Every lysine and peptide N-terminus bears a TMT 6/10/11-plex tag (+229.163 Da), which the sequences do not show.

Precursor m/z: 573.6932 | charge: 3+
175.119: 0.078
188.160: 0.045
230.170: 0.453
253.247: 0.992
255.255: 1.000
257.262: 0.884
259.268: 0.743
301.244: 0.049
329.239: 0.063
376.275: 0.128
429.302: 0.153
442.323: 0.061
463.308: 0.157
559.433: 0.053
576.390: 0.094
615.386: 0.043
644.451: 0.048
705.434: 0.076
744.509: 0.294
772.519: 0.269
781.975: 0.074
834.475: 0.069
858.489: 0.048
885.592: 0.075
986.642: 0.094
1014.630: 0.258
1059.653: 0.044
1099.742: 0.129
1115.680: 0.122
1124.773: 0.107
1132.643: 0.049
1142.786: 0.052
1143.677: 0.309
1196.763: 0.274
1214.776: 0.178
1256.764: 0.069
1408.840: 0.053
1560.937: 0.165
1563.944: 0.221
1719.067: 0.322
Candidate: KGQIEELSK (prob. 99%)
Mods: only the fixed ones
Formula: C68[13C]12H138N15[15N]3O22
Calculated monoisotopic mass: 1718.0547 Da
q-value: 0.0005
Source protein: Cupin type-1 domain-containing protein (KIW84_056028, A0A9D4X1R0)
Residues: 229-237
Species: Pisum sativum
Observed mass: 1718.058 Da
Termini: one end was not made by the enzyme
Assignments: 376.275 is y(1)+, 463.308 is y(2)+, 576.390 is y(3)+, 705.434 is y(4)+, 834.475 is y(5)+, 1132.643 is y(8)+, 644.451 is b(2)+, 885.592 is b(4)+, 1014.630 is b(5)+, 1143.677 is b(6)+, 1256.764 is b(7)+, 559.433 is a(1)+, 744.509 is a(3)+, 986.642 is a(5)+, 1115.680 is a(6)+, 1719.067 is prec+, 230.170 is intact tag

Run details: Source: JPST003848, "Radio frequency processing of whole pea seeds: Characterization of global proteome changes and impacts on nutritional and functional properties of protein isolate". Organism(s): Lathyrus oleraceus subsp. oleraceus. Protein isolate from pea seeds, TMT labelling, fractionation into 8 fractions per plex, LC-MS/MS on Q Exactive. Experimental condition: material: seed protein isolate. Digestion protease: trypsin. MS used: Q Exactive.